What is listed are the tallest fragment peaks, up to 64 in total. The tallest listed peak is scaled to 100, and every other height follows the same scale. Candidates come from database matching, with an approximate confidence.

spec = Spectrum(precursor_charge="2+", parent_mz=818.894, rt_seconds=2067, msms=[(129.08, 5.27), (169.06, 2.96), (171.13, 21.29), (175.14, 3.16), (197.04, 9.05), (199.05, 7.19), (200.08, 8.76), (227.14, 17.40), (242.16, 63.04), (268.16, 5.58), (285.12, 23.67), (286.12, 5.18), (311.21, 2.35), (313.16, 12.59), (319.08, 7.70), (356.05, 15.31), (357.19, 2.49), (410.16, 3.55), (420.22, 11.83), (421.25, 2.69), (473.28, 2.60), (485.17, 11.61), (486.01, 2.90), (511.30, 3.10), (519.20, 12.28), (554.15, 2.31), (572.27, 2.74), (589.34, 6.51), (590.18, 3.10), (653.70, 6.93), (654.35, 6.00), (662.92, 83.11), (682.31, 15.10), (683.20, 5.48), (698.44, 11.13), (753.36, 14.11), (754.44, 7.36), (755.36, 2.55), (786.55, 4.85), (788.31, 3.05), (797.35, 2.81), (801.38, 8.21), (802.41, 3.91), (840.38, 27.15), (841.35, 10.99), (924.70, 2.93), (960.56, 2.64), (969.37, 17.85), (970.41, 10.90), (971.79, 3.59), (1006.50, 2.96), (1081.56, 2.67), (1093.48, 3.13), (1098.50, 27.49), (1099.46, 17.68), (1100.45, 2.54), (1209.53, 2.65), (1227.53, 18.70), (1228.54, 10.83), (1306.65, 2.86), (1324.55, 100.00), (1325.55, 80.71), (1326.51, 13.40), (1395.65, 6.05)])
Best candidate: LGAAPEEESAYVTGSR (0.99)
Mods: none
Molecular formula: C69H109N19O27
Matched intensity: 79%
Bonds covered: 13 of 15
Source protein: NSFL1 cofactor p47 (nsfl1c.L, Q7ZYT4)
Location: 157-172
Species: Xenopus laevis
Explained peaks: y1 = 175.14, y3 = 319.08, y4 = 420.22, y5 = 519.20, y6 = 682.31, y7 = 753.36, y8 = 840.38, y9 = 969.37, y9^2+ = 485.17, y10 = 1098.50, y11 = 1227.53, y12 = 1324.55, y12^2+ = 662.92, y13 = 1395.65, y13^2+ = 698.44, b2 = 171.13, b3 = 242.16, b4 = 313.16, b5 = 410.16, b8 = 797.35, y11-H2O = 1209.53, y12-H2O = 1306.65, a4 = 285.12, a6 = 511.30, y4 iso1 = 421.25, y6 iso1 = 683.20, y7 iso1 = 754.44, y8 iso1 = 841.35, y9 iso1 = 970.41, y10 iso1 = 1099.46, y11 iso1 = 1228.54, y12 iso1 = 1325.55

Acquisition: The analysed material came from Xenopus laevis. Sample details: material: egg extract; extract: biotinylated H3.3 N-terminal tail peptide pull-down, streptavidin beads. Proteolysis: trypsin. For these measurements the instrument was Orbitrap Fusion and fragmentation was done by HCD. Fragment m/z values are accurate only to about 0.5.